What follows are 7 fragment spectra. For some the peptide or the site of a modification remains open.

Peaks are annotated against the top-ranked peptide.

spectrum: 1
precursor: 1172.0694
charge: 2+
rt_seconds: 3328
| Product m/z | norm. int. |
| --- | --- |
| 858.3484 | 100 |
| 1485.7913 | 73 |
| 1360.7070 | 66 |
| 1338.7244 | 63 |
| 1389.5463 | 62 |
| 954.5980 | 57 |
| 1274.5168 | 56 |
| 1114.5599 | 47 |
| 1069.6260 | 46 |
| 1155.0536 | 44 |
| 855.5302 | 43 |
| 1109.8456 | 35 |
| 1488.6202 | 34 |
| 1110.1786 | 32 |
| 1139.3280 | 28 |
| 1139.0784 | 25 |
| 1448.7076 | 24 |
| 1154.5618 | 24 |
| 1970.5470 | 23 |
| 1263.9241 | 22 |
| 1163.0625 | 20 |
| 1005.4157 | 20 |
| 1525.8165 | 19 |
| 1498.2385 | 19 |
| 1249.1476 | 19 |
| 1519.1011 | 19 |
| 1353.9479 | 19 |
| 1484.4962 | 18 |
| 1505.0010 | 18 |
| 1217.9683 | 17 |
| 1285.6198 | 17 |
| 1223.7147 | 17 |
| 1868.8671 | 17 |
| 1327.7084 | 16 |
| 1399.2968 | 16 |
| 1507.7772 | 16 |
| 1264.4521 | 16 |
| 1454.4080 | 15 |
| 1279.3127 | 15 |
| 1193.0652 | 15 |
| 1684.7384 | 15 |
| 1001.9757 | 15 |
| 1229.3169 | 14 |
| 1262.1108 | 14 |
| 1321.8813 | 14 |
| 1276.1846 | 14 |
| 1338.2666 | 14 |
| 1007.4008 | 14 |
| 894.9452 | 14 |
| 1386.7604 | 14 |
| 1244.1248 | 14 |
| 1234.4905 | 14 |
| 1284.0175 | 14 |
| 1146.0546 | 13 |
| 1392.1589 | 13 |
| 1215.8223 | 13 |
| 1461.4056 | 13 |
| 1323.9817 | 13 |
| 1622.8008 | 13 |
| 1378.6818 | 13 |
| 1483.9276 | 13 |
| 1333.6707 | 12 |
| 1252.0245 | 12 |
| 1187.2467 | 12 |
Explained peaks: no assignments
Top candidate: none found
Measured neutral mass: 2342.124 Da

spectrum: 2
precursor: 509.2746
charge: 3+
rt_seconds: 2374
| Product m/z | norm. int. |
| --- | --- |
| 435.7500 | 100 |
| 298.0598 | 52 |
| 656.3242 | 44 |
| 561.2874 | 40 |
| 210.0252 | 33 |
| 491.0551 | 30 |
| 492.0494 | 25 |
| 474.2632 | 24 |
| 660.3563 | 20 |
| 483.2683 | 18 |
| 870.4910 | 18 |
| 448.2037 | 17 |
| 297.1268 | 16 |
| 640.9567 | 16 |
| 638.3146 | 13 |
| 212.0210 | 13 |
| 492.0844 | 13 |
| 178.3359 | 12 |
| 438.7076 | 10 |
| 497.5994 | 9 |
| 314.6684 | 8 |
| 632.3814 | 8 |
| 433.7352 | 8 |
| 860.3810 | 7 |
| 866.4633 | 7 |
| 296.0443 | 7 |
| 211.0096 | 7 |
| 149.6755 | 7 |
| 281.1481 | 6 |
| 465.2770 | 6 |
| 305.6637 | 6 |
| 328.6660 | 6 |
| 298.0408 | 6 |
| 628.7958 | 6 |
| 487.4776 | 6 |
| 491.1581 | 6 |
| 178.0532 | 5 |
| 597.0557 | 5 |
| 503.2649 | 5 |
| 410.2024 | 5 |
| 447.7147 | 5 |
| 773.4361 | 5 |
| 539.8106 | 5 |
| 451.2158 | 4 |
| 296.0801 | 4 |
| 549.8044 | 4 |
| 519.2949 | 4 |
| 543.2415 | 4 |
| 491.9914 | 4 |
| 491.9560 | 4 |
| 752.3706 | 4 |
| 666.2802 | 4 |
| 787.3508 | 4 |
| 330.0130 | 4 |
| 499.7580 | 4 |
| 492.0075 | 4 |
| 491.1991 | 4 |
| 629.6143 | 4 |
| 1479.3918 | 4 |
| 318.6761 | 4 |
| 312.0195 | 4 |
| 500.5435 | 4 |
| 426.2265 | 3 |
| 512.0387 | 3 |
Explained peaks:
281.1481  y5²⁺
410.2024  b4-H2O
435.7500  y8²⁺
448.2037  y4
543.2415  b5
549.8044  y10²⁺
561.2874  y5
638.3146  b6-H2O
656.3242  b6
660.3563  y6
773.4361  y7
866.4633  b8
870.4910  y8
Top candidate: ELGQDIPLVIN[Deamidated]GEK - 0.80
Measured neutral mass: 1524.802 Da

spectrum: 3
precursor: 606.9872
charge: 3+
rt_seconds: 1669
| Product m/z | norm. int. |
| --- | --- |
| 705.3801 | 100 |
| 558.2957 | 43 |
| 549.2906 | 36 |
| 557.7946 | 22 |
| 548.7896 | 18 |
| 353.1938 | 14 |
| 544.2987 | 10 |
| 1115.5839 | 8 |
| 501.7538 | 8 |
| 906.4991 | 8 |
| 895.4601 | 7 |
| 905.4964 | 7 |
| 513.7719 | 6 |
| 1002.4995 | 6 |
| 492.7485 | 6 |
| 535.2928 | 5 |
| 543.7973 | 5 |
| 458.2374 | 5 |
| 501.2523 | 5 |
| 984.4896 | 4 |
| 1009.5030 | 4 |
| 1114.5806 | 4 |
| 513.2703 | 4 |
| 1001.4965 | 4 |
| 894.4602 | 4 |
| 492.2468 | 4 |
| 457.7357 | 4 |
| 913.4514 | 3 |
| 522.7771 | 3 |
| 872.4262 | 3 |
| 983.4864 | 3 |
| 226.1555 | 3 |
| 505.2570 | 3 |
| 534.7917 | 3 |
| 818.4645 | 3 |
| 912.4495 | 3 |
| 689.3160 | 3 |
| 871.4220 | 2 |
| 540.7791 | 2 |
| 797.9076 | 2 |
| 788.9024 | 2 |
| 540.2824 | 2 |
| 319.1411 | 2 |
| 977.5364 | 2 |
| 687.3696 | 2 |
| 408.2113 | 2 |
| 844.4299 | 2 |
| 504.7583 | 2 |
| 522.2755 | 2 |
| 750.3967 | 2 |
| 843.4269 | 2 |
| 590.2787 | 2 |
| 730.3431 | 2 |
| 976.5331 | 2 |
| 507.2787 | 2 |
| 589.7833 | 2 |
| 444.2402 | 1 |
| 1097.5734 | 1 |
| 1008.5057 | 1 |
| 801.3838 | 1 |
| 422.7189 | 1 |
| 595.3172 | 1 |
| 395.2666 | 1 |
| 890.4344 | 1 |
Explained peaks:
226.1555  b2
353.1938  y7²⁺
408.2113  y4
457.7357  b8²⁺
492.2468  b9-H2O²⁺
501.2523  b9²⁺
507.2787  y5
548.7896  b10-H2O²⁺
557.7946  b10²⁺
687.3696  y7-H2O
689.3160  internal PDYELA
705.3801  y7
730.3431  b6
818.4645  y8
843.4269  b7
844.4299  b7 M+1
905.4964  y9
906.4991  y9 M+1
976.5331  y10
983.4864  b9-H2O
1001.4965  b9
1114.5806  b10
Top candidate: PKPDYELASIPTVSSSK - 0.99
Chemical formula: C81H131N19O28
Explained intensity: 50%
Bonds covered: 8 of 16
Source protein: Pyruvate carboxylase (pycA, A0A0H3JRU9)
Residues: 488-504
Measured neutral mass: 1817.940 Da
Order not shown by the fragments: P1-K2, P3-E6, P11-T12, S14-K17

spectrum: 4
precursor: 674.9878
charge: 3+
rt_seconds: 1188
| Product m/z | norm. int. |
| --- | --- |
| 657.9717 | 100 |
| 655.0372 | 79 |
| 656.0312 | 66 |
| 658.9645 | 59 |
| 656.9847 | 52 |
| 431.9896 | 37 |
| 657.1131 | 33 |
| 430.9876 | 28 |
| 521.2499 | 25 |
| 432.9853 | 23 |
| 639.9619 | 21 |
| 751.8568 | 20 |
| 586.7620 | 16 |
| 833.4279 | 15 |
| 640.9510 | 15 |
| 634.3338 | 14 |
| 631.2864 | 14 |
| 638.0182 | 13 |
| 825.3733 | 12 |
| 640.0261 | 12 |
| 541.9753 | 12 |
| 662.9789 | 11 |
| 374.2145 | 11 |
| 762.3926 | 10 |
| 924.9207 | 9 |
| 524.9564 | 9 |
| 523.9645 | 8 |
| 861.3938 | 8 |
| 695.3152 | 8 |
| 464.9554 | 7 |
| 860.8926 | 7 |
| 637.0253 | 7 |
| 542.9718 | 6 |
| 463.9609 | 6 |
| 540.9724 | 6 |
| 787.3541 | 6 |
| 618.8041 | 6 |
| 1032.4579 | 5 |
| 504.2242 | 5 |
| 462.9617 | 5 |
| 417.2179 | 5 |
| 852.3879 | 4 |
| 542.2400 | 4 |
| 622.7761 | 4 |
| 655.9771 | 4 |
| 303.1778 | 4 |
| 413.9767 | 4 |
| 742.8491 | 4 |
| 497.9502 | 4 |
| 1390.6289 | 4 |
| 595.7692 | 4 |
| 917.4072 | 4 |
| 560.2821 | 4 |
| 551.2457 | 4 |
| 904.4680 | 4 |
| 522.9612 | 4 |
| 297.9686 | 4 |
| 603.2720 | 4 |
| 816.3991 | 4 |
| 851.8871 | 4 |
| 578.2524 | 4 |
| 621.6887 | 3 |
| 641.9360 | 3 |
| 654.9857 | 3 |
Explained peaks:
303.1778  y2
374.2145  y3
417.2179  y7²⁺
504.2242  y4-NH3
521.2499  y4
618.8041  y12²⁺
634.3338  y5
762.3926  y6
787.3541  b9
816.3991  y7-NH3
833.4279  y7
904.4680  y8
1032.4579  b12
Top candidate: LSN[Deamidated]GNTAGATGSSAAQIM[Oxidation]AQR - 0.65; alternatively LSNGN[Deamidated]TAGATGSSAAQIM[Oxidation]AQR - 0.15
Measured neutral mass: 2021.942 Da

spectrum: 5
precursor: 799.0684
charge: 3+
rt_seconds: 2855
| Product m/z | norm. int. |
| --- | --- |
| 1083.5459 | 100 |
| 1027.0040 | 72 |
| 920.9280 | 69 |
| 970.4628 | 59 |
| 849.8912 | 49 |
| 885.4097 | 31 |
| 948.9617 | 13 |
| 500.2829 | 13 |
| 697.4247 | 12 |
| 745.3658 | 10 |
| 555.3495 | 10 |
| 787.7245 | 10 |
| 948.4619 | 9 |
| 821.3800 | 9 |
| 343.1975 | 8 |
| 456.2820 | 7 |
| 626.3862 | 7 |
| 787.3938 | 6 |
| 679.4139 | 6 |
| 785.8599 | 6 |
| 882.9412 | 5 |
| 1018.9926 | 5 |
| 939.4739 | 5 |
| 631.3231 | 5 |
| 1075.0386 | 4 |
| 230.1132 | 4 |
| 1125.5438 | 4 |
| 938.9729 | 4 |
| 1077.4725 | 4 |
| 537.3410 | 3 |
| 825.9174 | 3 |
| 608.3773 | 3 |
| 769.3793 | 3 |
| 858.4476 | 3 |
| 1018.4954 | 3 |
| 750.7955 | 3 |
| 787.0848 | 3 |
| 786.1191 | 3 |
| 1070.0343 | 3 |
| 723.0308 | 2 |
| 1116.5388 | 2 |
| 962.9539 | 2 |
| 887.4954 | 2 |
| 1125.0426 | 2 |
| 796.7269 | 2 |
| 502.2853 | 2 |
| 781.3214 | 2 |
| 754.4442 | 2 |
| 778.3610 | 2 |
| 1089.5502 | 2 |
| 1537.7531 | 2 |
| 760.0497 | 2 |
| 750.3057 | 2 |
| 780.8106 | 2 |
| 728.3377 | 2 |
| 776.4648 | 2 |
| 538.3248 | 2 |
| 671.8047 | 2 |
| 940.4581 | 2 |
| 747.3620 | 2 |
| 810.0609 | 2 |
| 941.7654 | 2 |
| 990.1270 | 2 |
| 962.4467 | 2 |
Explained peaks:
230.1132  b2
343.1975  b3
456.2820  b4
500.2829  y4
537.3410  b5-H2O
538.3248  b5-NH3
555.3495  b5
608.3773  b6-H2O
626.3862  b6
631.3231  y5
671.8047  y11²⁺
679.4139  b7-H2O
697.4247  b7
745.3658  y6
754.4442  b8
785.8599  y13²⁺
821.3800  y14²⁺
849.8912  y15²⁺
858.4476  y7
885.4097  y16²⁺
920.9280  y17²⁺
970.4628  y18²⁺
1018.4954  y19-NH3²⁺
1018.9926  y19-NH3²⁺ M+1
1027.0040  y19²⁺
1075.0386  y20-NH3²⁺
1083.5459  y20²⁺
1537.7531  b15
Top candidate: TQILVAAGADLFGEEINMPQQK with a sodium ion in place of a proton (+21.982 Da) (unlocalised) - 0.90
Source protein: Pyruvate carboxylase (pycA, A0A0H3JRU9)
Residues: 313-334
Measured neutral mass: 2394.183 Da

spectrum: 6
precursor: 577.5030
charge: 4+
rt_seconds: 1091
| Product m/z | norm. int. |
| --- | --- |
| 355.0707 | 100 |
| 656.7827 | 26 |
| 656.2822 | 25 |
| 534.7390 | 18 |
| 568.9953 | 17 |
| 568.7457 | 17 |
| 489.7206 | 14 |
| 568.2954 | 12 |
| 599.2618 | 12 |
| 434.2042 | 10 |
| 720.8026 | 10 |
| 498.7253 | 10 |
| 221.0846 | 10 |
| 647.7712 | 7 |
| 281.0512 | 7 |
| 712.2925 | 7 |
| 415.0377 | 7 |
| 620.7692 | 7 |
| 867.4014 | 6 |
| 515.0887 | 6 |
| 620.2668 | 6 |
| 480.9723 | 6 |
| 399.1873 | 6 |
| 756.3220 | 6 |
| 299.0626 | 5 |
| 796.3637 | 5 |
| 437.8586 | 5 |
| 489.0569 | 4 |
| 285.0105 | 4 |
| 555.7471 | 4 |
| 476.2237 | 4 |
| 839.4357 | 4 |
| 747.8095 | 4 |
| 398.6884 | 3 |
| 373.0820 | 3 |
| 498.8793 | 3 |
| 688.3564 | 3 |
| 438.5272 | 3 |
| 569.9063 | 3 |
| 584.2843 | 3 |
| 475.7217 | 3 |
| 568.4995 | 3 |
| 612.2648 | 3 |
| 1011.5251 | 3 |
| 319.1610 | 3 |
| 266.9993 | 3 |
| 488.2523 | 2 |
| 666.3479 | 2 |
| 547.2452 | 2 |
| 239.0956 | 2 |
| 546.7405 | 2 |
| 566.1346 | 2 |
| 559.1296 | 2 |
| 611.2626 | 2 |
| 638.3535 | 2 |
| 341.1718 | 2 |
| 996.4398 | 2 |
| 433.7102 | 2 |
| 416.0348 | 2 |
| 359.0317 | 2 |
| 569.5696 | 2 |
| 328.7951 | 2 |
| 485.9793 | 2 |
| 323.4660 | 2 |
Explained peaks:
341.1718  b6²⁺
398.6884  b7²⁺
433.7102  y6²⁺
434.2042  b8²⁺
437.8586  y10³⁺
489.7206  b9-H2O²⁺
498.7253  b9²⁺
534.7390  y8²⁺
546.7405  b10-H2O²⁺
547.2452  b10-H2O²⁺ M+1
555.7471  b10²⁺
584.2843  b5
599.2618  y9²⁺
611.2626  b11-H2O²⁺
620.2668  b11²⁺
620.7692  b11²⁺ M+1
647.7712  y10-NH3²⁺
656.2822  y10²⁺
656.7827  y10²⁺ M+1
712.2925  b13-H2O²⁺
720.8026  y11²⁺
747.8095  y12-NH3²⁺
756.3220  y12²⁺
796.3637  b7
867.4014  b8
996.4398  b9
Top candidate: IAHFDPDAENESDENRYER - 0.90
Chemical formula: C96H139N29O38
Explained intensity: 43%
Bonds covered: 8 of 18
Measured neutral mass: 2305.983 Da
Termini: one end was not made by the enzyme
Order not shown by the fragments: I1-D5, S12-D13, E14-R19

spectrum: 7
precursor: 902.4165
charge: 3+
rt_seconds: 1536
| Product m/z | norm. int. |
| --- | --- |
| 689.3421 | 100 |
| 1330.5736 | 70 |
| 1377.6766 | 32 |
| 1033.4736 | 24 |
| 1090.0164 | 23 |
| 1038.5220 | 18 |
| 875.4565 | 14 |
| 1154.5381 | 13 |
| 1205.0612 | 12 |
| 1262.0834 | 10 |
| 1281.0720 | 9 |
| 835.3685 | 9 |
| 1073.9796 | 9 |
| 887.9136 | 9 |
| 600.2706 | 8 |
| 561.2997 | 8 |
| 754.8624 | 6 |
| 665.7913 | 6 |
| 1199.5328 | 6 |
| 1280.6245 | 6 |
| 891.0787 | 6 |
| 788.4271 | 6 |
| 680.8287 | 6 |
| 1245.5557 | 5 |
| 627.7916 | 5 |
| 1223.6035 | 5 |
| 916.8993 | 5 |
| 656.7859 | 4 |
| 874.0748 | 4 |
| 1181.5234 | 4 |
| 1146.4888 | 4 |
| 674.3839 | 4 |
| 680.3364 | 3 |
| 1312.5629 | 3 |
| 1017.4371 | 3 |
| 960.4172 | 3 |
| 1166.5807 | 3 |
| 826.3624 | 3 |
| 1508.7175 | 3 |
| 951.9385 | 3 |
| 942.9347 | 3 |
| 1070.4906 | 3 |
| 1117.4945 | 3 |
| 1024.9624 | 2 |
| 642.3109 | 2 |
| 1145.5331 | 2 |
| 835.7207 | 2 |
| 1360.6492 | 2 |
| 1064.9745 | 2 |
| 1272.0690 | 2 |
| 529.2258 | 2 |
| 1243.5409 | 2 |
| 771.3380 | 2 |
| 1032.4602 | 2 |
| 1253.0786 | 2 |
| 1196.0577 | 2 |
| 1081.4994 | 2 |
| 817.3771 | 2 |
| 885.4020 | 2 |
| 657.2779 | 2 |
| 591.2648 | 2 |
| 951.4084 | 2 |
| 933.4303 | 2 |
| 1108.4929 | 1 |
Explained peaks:
529.2258  b5
561.2997  y5
591.2648  b10²⁺
642.3109  b6
674.3839  y6
680.3364  y13-H2O²⁺
680.8287  y13-NH3²⁺
689.3421  y13²⁺
788.4271  y7
875.4565  y8
933.4303  b8
1032.4602  y18²⁺
1038.5220  y9
1070.4906  b9
1166.5807  y10
1181.5234  b10
1223.6035  y11
1280.6245  y12
1360.6492  y13-NH3
1377.6766  y13
Top candidate: SPNTEIYQHE[Dehydrated]M[Oxidation]PGGQYSNLSQQAK - 0.90
Chemical formula: C115H173N33O41S
Explained intensity: 43%
Bonds covered: 14 of 23
Source protein: Pyruvate carboxylase (pycA, A0A0H3JRU9)
Residues: 824-847
Measured neutral mass: 2704.228 Da
Order not shown by the fragments: S1-E5, Y7-Q8, S20-K24

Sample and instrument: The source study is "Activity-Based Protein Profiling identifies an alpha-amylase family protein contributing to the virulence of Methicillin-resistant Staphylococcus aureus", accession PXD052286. Material from Staphylococcus aureus was analysed. Activity-based protein profiling was used to find active retaining glycosidases in methicillin-resistant Staphylococcus aureus as possible drug targets. Live USA300 JE2 cells were labelled with a cocktail of three biotinylated glycosidase probes or with DMSO vehicle, in three biological replicates, and the probe-bound proteins were enriched on streptavidin and identified by LC-MS/MS. Candidate enzymes were then tested by CRISPRi silencing for growth, biofilm formation and virulence. Live cells labelled with biotinylated probes (2 µM) or DMSO, lysed in RIPA, streptavidin enrichment, on-bead trypsin digestion, C18 cleanup; nanoLC C18 60 min gradient, Orbitrap Exploris 480 DDA Top20; Proteome Discoverer 2.5. The sample: strain: USA300 JE2; material: cells; medium: tryptic soy agar with 100 mM MgCl2; time: 24 h growth; extract: streptavidin enrichment of probe-labelled proteins. The protease here was trypsin. Fragmentation was done with CID.